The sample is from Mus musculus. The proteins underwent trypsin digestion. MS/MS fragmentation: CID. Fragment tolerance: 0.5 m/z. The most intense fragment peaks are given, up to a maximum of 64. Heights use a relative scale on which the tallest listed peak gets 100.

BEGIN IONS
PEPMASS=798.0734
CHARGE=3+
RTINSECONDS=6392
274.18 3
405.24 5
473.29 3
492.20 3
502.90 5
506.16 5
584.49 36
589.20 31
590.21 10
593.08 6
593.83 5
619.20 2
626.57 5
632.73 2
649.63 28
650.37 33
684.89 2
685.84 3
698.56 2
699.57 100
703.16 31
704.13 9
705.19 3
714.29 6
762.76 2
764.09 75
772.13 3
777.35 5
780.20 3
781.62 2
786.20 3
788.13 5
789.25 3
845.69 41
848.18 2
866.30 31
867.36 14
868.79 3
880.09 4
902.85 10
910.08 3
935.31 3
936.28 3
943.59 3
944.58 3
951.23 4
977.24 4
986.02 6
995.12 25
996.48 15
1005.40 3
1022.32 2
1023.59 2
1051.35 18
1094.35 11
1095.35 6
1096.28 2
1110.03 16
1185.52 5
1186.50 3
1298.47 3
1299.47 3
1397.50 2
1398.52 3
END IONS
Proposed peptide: [TMT6plex]-SAATDIFSYLVEYNPSMVR
Estimated probability: 0.99
Modified residues: a TMT 6/10/11-plex tag on the N-terminus; Molecular formula: C105[13C]4H167N24[15N]O33S; Mass error: +0.0 ppm; Cleavages seen: 12 of 18; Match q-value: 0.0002; Order not fixed by the main ion series: S1-F7
Labelled peaks:
- 274.18: y2
- 405.24: y3
- 492.20: y4
- 589.20: y5
- 703.16: y6
- 866.30: y7
- 1094.35: y9
- 685.84: y11²⁺
- 935.31: b7
- 1022.32: b8
- 1185.52: b9
- 1298.47: b10
- 649.63: b10²⁺
- 1397.50: b11
- 699.57: b11²⁺
- 764.09: b12²⁺
- 845.69: b13²⁺
- 902.85: b14²⁺
- 1110.03: b18²⁺
- 848.18: y7-H2O
- 977.24: y8-H2O
- 584.49: b9-H2O²⁺
- 1051.35: b17-H2O²⁺ or b17-NH3²⁺
- 590.21: y5 iso1
- 704.13: y6 iso1
- 867.36: y7 iso1
- 1095.35: y9 iso1
- 1186.50: b9 iso1
- 1299.47: b10 iso1